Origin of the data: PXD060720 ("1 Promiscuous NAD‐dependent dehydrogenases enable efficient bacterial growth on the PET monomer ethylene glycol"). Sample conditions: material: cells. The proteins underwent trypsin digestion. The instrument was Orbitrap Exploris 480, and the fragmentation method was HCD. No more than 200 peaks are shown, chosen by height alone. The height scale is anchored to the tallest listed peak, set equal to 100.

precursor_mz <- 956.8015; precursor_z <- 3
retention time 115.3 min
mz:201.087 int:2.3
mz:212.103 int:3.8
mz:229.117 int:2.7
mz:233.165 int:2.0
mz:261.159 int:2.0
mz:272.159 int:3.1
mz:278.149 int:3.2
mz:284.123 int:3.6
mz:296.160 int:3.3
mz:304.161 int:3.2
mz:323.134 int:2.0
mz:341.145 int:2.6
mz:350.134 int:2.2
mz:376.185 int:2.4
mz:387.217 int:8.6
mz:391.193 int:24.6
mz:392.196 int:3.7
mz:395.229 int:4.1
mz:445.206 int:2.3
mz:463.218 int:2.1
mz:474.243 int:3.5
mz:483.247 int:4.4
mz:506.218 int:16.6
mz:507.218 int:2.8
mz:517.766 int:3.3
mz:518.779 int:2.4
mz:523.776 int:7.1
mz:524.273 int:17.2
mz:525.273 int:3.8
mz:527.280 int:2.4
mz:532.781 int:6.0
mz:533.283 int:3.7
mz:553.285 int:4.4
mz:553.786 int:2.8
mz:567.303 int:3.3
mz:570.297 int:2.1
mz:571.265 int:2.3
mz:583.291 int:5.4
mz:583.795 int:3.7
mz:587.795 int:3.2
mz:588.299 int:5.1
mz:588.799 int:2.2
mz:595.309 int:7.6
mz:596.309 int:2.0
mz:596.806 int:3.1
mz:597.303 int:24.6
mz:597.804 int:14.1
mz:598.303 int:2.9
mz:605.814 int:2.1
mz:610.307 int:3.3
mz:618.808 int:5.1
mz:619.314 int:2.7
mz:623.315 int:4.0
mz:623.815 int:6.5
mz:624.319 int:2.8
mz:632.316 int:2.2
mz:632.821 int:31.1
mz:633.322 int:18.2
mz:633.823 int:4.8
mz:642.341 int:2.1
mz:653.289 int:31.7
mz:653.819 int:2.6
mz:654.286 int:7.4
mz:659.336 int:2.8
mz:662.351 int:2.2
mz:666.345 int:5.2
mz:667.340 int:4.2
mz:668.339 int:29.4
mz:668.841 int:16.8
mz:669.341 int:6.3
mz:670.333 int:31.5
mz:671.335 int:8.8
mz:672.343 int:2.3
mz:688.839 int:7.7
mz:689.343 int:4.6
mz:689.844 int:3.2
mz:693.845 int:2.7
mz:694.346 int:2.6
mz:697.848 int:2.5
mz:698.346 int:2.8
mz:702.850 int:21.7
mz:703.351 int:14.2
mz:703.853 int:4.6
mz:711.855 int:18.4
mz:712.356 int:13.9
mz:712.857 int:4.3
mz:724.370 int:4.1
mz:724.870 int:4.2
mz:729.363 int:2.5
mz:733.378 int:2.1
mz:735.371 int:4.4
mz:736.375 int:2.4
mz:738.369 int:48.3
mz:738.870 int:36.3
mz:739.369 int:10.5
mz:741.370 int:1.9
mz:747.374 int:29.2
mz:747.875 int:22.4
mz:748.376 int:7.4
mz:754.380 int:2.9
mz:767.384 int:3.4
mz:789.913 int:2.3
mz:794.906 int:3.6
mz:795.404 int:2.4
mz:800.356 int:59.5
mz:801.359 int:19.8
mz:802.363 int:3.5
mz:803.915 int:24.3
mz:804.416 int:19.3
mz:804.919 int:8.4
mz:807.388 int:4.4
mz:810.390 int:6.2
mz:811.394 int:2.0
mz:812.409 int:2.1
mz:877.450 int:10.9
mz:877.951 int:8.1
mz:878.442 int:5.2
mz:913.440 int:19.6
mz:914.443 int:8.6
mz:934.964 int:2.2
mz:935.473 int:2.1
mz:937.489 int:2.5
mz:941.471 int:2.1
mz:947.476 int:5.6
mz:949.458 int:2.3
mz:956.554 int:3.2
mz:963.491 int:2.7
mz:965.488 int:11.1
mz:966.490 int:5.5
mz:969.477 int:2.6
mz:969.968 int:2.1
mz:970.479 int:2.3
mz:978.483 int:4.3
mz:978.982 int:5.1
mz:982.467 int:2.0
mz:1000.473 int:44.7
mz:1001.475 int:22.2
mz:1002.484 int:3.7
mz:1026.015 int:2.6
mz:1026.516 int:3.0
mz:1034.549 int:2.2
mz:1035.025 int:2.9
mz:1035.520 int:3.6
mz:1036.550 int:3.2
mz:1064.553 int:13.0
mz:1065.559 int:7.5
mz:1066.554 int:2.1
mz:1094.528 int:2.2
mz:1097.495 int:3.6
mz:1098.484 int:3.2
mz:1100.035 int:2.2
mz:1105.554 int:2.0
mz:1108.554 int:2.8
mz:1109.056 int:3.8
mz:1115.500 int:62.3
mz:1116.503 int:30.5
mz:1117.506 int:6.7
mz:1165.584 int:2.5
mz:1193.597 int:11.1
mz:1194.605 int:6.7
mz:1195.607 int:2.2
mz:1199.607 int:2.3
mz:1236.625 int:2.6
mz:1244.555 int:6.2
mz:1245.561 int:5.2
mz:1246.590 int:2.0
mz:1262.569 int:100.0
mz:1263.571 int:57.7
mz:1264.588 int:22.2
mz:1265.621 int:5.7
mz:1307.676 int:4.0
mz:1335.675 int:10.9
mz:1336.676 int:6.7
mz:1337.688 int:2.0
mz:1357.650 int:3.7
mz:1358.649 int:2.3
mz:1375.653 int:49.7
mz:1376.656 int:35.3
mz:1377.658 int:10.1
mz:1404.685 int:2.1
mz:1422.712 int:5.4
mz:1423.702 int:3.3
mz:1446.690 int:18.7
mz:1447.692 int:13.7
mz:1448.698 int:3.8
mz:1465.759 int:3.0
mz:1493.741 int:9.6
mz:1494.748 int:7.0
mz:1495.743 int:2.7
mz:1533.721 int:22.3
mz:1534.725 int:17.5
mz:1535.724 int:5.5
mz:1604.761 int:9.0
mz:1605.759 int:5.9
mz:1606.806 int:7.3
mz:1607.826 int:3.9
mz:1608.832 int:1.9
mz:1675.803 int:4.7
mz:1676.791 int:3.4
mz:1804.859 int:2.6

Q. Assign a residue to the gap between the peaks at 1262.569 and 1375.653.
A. Observed difference: 113.084. Matching residue: leucine or isoleucine (L/I). Residue mass: 113.084.

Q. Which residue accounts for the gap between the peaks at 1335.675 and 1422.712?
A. They sit 87.037 apart, and that matches serine (S) (residue mass 87.032).

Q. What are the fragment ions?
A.
m/z 304.161: y2 +ER
m/z 391.193: y3 +S
m/z 506.218: y4 +D
m/z 653.289: y5 +F
m/z 800.356: y6 +F
m/z 913.440: y7 +L
m/z 1000.473: y8 +S
m/z 1115.500: y9 +D
m/z 1262.569: y10 +F
m/z 1375.653: y11 +L
m/z 1446.690: y12 +A
m/z 1533.721: y13 +S
m/z 1604.761: y14 +A
m/z 1675.803: y15 +A
m/z 1100.035: y20 2+
m/z 387.217: b3 +VMR
m/z 670.333: b6 +PGE
m/z 767.384: b7 +P
m/z 965.488: b9 +PT
m/z 483.247: b9 2+
m/z 1064.553: b10 +V
m/z 532.781: b10 2+
m/z 1193.597: b11 +E
m/z 597.303: b11 2+
m/z 632.821: b12 2+ +A
m/z 1335.675: b13 +A
m/z 668.339: b13 2+
m/z 1422.712: b14 +S
m/z 711.855: b14 2+
m/z 1493.741: b15 +A
m/z 747.374: b15 2+
m/z 803.915: b16 2+ +L
m/z 877.450: b17 2+ +F
m/z 934.964: b18 2+ +D
m/z 978.483: b19 2+ +S
m/z 1035.025: b20 2+ +L
m/z 1108.554: b21 2+ +F
m/z 982.467: y8-H2O
m/z 1097.495: y9-H2O
m/z 1244.555: y10-H2O
m/z 1357.650: y11-H2O
m/z 947.476: b9-H2O
m/z 474.243: b9-H2O 2+
m/z 523.776: b10-H2O 2+
m/z 588.299: b11-H2O 2+
m/z 623.815: b12-H2O 2+
m/z 659.336: b13-H2O 2+
m/z 1404.685: b14-H2O
m/z 702.850: b14-H2O 2+
m/z 738.369: b15-H2O 2+
m/z 794.906: b16-H2O 2+
m/z 969.477: b19-H2O 2+
m/z 1026.015: b20-H2O 2+
m/z 642.341: a6
m/z 937.489: a9
m/z 1307.676: a13
m/z 201.087: EA internal
m/z 229.117: VE internal
m/z 233.165: LF-CO internal
m/z 261.159: LF internal
m/z 272.159: SAL internal
m/z 278.149: PPT-H2O internal
m/z 284.123: PGE internal
m/z 296.160: PPT internal
m/z 350.134: FDS internal
m/z 376.185: LFD internal
m/z 395.229: PPTV internal
m/z 463.218: LFDS internal
m/z 524.273: PPTVE internal
m/z 595.309: PPTVEA internal
m/z 392.196: y3 isotope
m/z 507.218: y4 isotope
m/z 525.273: PPTVE internal isotope
m/z 533.283: b10 2+ isotope
m/z 588.799: b11-H2O 2+ isotope
m/z 596.309: PPTVEA internal isotope
m/z 597.804: b11 2+ isotope
m/z 598.303: b11 2+ 2nd isotope
m/z 624.319: b12-H2O 2+ isotope
m/z 633.322: b12 2+ isotope
m/z 633.823: b12 2+ 2nd isotope
m/z 668.841: b13 2+ isotope
m/z 669.341: b13 2+ 2nd isotope
m/z 671.335: b6 isotope
m/z 672.343: b6 2nd isotope
m/z 703.351: b14-H2O 2+ isotope
m/z 703.853: b14-H2O 2+ 2nd isotope
m/z 712.356: b14 2+ isotope
m/z 712.857: b14 2+ 2nd isotope
m/z 738.870: b15-H2O 2+ isotope
m/z 739.369: b15-H2O 2+ 2nd isotope
m/z 747.875: b15 2+ isotope
m/z 748.376: b15 2+ 2nd isotope
m/z 795.404: b16-H2O 2+ isotope
m/z 801.359: y6 isotope
m/z 802.363: y6 2nd isotope
m/z 804.416: b16 2+ isotope
m/z 804.919: b16 2+ 2nd isotope
m/z 877.951: b17 2+ isotope
m/z 914.443: y7 isotope
m/z 935.473: b18 2+ isotope
m/z 966.490: b9 isotope
m/z 978.982: b19 2+ isotope
m/z 1001.475: y8 isotope
m/z 1002.484: y8 2nd isotope
m/z 1026.516: b20-H2O 2+ isotope
m/z 1035.520: b20 2+ isotope
m/z 1065.559: b10 isotope
m/z 1066.554: b10 2nd isotope
m/z 1109.056: b21 2+ isotope
m/z 1116.503: y9 isotope
m/z 1117.506: y9 2nd isotope
m/z 1194.605: b11 isotope
m/z 1195.607: b11 2nd isotope
m/z 1245.561: y10-H2O isotope
m/z 1263.571: y10 isotope
m/z 1336.676: b13 isotope
m/z 1337.688: b13 2nd isotope
m/z 1358.649: y11-H2O isotope
m/z 1376.656: y11 isotope
m/z 1377.658: y11 2nd isotope
m/z 1447.692: y12 isotope
m/z 1448.698: y12 2nd isotope
m/z 1494.748: b15 isotope
m/z 1495.743: b15 2nd isotope
m/z 1534.725: y13 isotope
m/z 1535.724: y13 2nd isotope
m/z 1605.759: y14 isotope

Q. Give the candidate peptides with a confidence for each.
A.
1) VMRPGEPPTVEAASALFDSLFFDSER | almost certain

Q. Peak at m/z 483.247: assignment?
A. The ion observed at m/z 483.247 is b9 2+. It represents the first 9 residues (VMRPGEPPT), charge 2+.

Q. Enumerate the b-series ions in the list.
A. b3, b6, b7, b9, b10, b11, b12, b13, b14, b15, b16, b17, b18, b19, b20 and b21.

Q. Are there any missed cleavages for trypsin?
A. It has none.